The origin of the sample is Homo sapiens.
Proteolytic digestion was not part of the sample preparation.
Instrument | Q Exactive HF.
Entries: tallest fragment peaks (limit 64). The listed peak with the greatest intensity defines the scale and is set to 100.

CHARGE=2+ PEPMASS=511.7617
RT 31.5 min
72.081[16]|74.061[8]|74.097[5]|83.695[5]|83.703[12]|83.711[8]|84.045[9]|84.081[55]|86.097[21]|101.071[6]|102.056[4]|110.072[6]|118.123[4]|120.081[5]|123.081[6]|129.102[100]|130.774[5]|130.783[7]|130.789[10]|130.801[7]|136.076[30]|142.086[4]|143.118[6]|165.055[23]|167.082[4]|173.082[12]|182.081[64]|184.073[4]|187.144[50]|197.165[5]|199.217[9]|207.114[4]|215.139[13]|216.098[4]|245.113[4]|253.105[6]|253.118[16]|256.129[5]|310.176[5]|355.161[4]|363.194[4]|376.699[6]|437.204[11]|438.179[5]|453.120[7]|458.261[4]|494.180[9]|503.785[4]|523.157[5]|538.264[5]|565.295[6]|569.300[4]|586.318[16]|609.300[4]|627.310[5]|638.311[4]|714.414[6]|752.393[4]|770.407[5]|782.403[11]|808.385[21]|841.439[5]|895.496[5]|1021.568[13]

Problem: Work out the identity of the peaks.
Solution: {"182.081": "y1 +Y", "253.118": "y2 +A", "437.204": "y4 +PS", "808.385": "y7 +KDQ", "215.139": "b2 +TL", "458.261": "b4 +KD", "586.318": "b5 +Q", "770.407": "b7 +PS", "841.439": "b8 +A", "752.393": "b7-H2O", "376.699": "b7-H2O++", "74.061": "a1", "187.144": "a2", "256.129": "internal PSA", "84.045": "imm(Q-NH3)", "84.081": "imm(K-NH3)", "86.097": "imm(L/I)", "101.071": "imm(Q)", "136.076": "imm(Y)"}

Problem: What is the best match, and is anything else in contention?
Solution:
* TLKDQPSAY (confidence 0.99)

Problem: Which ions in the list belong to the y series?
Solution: y1, y2, y4 and y7.

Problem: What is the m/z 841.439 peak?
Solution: mz=841.439; ion=b8; description=the first 8 residues (TLKDQPSA), charge 1+

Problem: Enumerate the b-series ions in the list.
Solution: b2, b4, b5, b7 and b8.

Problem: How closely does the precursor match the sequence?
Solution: The theoretical m/z is 511.7613, which gives an error of +0.8 ppm.